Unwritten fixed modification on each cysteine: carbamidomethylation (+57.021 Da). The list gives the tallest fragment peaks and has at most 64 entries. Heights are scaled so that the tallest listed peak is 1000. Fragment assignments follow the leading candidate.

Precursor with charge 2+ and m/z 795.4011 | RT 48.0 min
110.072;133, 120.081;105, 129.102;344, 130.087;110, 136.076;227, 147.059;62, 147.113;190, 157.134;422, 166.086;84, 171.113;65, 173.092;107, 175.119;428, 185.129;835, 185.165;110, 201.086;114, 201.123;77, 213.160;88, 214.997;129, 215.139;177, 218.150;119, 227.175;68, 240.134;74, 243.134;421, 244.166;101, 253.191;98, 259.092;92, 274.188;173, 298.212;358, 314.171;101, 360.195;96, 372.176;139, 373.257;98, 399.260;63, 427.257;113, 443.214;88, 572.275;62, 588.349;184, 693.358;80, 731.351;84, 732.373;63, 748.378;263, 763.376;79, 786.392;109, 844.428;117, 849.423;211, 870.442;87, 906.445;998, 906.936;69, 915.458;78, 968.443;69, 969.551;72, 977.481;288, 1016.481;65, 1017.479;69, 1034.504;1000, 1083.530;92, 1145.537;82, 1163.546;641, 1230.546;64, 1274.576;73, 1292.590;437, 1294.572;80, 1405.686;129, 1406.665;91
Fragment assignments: 1034.504 (y10); 906.445 (y8); 185.129 (b2); 1163.546 (y11); 1292.590 (y12); 175.119 (y1); 157.134 (a2); 243.134 (internal LE); 298.212 (b3); 977.481 (y9); 748.378 (y6); 849.423 (y7); 588.349 (y5); 215.139 (internal LE-CO); 274.188 (y2); 372.176 (internal LEE); 1405.686 (y13); 427.257 (b4); 786.392 (prec-H2O²⁺); 373.257 (y3); 259.092 (internal EE); 731.351 (y6-NH3); 1145.537 (y11-H2O); 1274.576 (y12-H2O); 1017.479 (y10-NH3); 227.175 (internal LL); 399.260 (a4)
Best candidate: ALLEEGAGTCSQVVR [99%]
Formula: C65H112N20O24S
Bond coverage: 12 of 14
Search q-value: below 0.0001
Source protein: Delta-1-pyrroline-5-carboxylate synthase (P5CS, D7G5M6)
Protein positions: 453-467

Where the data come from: Organism(s): Ectocarpus siliculosus. Sample conditions: strain: Ec32; material: histones from isolated nuclei; extract: acid-extracted histones, SDS-PAGE gel band, protease digest. The protease used was trypsin. Acquisition details: instrument Q Exactive HF-X, fragmentation HCD.